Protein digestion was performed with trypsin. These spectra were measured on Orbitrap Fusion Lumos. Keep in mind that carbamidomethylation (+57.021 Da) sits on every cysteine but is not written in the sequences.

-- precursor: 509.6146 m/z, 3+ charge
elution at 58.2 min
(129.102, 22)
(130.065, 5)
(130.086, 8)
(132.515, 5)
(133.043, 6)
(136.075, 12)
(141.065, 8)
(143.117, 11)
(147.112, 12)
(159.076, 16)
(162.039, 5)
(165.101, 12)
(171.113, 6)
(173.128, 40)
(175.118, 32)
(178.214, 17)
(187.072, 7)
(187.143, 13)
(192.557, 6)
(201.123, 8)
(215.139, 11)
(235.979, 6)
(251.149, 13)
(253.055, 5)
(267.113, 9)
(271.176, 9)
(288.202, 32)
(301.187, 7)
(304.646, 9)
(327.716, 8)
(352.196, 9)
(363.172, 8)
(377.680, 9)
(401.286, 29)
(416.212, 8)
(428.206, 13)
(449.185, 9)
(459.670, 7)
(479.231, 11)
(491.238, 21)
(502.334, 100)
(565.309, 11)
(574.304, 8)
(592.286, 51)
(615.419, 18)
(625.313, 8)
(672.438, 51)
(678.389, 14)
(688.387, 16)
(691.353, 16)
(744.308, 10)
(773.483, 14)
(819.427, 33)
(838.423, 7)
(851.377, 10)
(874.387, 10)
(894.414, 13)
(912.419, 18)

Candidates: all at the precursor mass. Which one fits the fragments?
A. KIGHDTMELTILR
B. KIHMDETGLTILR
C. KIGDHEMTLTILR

B

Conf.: 0.99
Fragment matches:
141.07,int(TG-H2O)
143.12,int(GL-CO)
159.08,int(TG)
171.11,int(GL)
175.12,y1
187.14,int(LT-CO)
215.14,int(LT)
251.15,int(IH)
271.18,y2-NH3
288.20,y2
304.65,b5-NH3++
327.72,y6-H2O++
377.68,b6++
401.29,y3
428.21,b7++
502.33,y4
615.42,y5
625.31,b5
672.44,y6
691.35,y12-NH3++
773.48,y7
894.41,b8-H2O
912.42,b8
Apparently also in the isolation window: LSHLNLCVTNAMR [z=3] - b2 201.12, y4 491.24, b5 565.31, y5 592.29, b6 678.39, b7 838.42